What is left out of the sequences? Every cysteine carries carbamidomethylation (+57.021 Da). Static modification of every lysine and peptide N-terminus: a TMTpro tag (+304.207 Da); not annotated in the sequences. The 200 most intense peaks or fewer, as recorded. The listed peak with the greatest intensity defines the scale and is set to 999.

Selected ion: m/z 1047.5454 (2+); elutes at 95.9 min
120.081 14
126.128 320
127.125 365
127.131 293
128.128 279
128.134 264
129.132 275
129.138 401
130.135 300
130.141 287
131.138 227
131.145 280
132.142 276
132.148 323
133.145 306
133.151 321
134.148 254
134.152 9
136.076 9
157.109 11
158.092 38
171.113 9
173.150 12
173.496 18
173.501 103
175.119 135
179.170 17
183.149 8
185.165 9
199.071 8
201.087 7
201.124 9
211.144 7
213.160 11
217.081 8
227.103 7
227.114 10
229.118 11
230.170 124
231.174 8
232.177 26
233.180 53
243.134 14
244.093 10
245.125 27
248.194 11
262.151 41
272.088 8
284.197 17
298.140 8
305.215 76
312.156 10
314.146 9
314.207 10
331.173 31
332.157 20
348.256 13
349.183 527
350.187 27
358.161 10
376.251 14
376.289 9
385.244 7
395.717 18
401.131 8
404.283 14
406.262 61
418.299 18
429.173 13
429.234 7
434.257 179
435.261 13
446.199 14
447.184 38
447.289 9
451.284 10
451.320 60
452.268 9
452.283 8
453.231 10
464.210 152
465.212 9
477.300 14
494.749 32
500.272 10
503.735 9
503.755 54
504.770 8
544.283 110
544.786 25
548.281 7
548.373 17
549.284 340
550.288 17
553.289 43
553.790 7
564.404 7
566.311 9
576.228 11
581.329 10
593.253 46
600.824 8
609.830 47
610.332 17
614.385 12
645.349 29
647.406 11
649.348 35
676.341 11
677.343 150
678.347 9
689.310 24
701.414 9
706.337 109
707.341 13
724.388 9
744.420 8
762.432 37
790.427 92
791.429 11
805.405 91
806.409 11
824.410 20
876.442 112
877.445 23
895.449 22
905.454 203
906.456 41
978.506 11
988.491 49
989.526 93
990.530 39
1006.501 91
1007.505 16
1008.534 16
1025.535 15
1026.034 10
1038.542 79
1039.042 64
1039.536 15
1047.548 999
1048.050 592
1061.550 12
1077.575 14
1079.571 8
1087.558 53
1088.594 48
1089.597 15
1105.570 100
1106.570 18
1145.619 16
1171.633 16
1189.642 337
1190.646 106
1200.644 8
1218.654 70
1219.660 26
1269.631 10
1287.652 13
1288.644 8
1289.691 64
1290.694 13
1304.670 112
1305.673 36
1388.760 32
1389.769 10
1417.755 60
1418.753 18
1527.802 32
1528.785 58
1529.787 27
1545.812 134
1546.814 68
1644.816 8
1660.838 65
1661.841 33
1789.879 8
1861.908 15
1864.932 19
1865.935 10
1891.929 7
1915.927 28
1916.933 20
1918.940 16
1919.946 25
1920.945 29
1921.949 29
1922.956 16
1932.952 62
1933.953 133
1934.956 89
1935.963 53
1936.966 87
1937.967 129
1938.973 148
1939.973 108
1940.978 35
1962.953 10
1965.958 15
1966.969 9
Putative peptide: EDQLDTVLAVLEDSSR
Conf.: 0.99
PTMs: only the fixed ones | Formula: C82[13C]7H149N21[15N]2O34 | Mass error: -2.4 ppm | Cleavages seen: 15 of 15 | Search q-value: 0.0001 | Measured neutral mass: 2093.076 Da | Order not shown by the fragments: none
What each peak is: 1047.548 = parent^2; 1048.050 = parent^2 M+1; 349.183 = y3; 129.138 = reporter ion; 127.125 = reporter ion; 549.284 = b2; 1189.642 = y11; 132.148 = reporter ion; 133.151 = reporter ion; 126.128 = reporter ion; 133.145 = reporter ion; 130.135 = reporter ion; 127.131 = reporter ion; 130.141 = reporter ion; 131.145 = reporter ion; 128.128 = reporter ion; 132.142 = reporter ion; 129.132 = reporter ion; 128.134 = reporter ion; 134.148 = reporter ion; 131.138 = reporter ion; 905.454 = b5; 434.257 = b1; 464.210 = y4; 677.343 = b3; 175.119 = y1; 1545.812 = y14; 1304.670 = y12; 876.442 = y8; 706.337 = y6; 1190.646 = y11 M+1; 1105.570 = b7; 989.526 = y9; 790.427 = b4; 1006.501 = b6; 805.405 = y7; 1038.542 = parent-H2O^2; 305.215 = cleaved tag; 1218.654 = b8; 1546.814 = y14 M+1; 1660.838 = y15; 1289.691 = b9; 1039.042 = parent-H2O^2 M+1; 406.262 = a1; 1417.755 = y13; 1528.785 = y14-NH3; 1087.558 = b7-H2O; 988.491 = b6-H2O; 1088.594 = y10; 593.253 = y5; 262.151 = y2; 906.456 = b5 M+1; 990.530 = y9 M+1; 447.184 = y4-NH3; 158.092 = y1-NH3; 762.432 = a4; 1305.673 = y12 M+1; 649.348 = a3; 1661.841 = y15 M+1; 1388.760 = b10; 1527.802 = y14-H2O; 331.173 = y3-H2O; 350.187 = y3 M+1; 1529.787 = y14-NH3 M+1; 245.125 = y2-NH3; 1219.660 = b8 M+1; 689.310 = y6-NH3; 877.445 = y8 M+1; 332.157 = y3-NH3; 1418.753 = y13 M+1; 1106.570 = b7 M+1; 550.288 = b2 M+1; 284.197 = int VLA; 1007.505 = b6 M+1; 1171.633 = y11-H2O; 1089.597 = y10 M+1; 1039.536 = parent-H2O^2 M+2; 446.199 = y4-H2O; 243.134 = int LE; 1077.575 = a7; 1290.694 = b9 M+1; 707.341 = y6 M+1; 435.261 = b1 M+1; 1287.652 = y12-NH3; 213.160 = int VL; 806.409 = y7 M+1; 229.118 = int LD; 576.228 = y5-NH3; 791.429 = b4 M+1; 978.506 = a6; 157.109 = y1-H2O; 314.207 = int TVL; 244.093 = int DQ; 358.161 = int LED; 1389.769 = b10 M+1; 185.165 = int VL-CO; 678.347 = b3 M+1; 201.124 = int TV; 134.152 = reporter ion; 465.212 = y4 M+1; 171.113 = int AV; 199.071 = int DT-H2O; 1200.644 = b8-H2O; 1288.644 = y12-NH3 M+1; 217.081 = int DT; 429.234 = int LDTV; 385.244 = int TVLA

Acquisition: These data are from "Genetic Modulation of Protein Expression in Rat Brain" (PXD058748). Taxon: Rattus norvegicus. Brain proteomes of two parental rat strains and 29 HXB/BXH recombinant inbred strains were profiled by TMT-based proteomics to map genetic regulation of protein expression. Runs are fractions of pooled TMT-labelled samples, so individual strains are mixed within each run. The sample: material: whole brain. The proteins underwent trypsin digestion. Fragmentation: HCD; instrument: Orbitrap Fusion.